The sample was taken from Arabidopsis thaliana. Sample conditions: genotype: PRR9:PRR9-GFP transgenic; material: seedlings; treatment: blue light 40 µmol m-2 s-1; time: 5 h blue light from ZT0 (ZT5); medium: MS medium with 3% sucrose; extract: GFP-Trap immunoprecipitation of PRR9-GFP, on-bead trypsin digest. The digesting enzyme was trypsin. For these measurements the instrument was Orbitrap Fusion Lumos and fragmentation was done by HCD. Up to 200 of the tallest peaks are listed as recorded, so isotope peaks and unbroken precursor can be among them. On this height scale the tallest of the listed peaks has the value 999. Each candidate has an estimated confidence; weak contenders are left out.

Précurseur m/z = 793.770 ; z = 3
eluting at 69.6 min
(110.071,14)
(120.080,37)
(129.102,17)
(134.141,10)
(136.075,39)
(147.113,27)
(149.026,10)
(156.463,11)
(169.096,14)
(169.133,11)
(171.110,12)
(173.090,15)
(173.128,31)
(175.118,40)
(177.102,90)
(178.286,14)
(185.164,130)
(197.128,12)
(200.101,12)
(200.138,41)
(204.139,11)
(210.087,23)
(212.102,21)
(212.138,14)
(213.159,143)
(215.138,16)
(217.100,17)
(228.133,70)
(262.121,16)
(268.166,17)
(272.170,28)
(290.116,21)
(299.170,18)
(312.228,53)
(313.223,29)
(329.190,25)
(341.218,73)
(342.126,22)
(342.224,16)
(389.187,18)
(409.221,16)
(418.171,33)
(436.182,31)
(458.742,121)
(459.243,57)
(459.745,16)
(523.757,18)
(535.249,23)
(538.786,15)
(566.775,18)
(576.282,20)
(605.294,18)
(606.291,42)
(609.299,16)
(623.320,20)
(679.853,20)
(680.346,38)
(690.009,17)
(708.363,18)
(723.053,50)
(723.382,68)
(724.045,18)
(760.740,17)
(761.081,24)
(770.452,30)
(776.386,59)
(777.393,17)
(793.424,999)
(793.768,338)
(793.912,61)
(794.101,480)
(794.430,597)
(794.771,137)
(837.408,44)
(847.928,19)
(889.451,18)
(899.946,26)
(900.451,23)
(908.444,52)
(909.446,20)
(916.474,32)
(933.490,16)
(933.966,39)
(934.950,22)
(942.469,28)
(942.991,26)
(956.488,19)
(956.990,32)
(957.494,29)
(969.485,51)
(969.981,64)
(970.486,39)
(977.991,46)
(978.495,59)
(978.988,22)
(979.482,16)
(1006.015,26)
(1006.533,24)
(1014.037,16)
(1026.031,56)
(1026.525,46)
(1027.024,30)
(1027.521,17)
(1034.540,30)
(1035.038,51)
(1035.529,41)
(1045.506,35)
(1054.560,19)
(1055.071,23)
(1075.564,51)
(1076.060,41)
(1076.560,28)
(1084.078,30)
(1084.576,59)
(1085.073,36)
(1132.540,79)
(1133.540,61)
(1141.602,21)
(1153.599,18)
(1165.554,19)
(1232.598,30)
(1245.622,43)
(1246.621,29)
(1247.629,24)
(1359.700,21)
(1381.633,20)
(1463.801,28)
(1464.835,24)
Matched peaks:
ion	m/z
y1 +R	175.118
y3 +PG	329.190
y8	916.474
y8++	458.742
y17++	942.469
y18++ +A	977.991
y19++ +I	1034.540
y20++ +V	1084.078
y20+++	723.053
y21+++ +I	760.740
b2 +VI	213.159
b3 +V	312.228
b14	1463.801
y15-NH3++	847.928
y17-NH3++	933.966
y18-NH3++	969.485
y19-NH3++	1026.031
y20-NH3++	1075.564
a2	185.164
parent+++	793.768
y8++ M+1	459.243
y8++ M+2	459.745
y20+++ M+1	723.382
y21+++ M+1	761.081
parent+++ M+1	794.101
parent+++ M+2	794.430
parent+++ M+3	794.771
y18-NH3++ M+1	969.981
y18-NH3++ M+2	970.486
y18++ M+1	978.495
y19-NH3++ M+1	1026.525
y19-NH3++ M+2	1027.024
y19-NH3++ M+3	1027.521
y19++ M+1	1035.038
y20-NH3++ M+1	1076.060
y20-NH3++ M+2	1076.560
y20++ M+1	1084.576
y20++ M+2	1085.073
Interpretation: VIVIAATNRPEALDSALC(cam)RPGR, very likely, 90%
Molecular formula: C101H175N33O31S
Calculated mass: 2378.2852 Da
Bonds covered: 8 of 21
Neutral mass: 2378.288 Da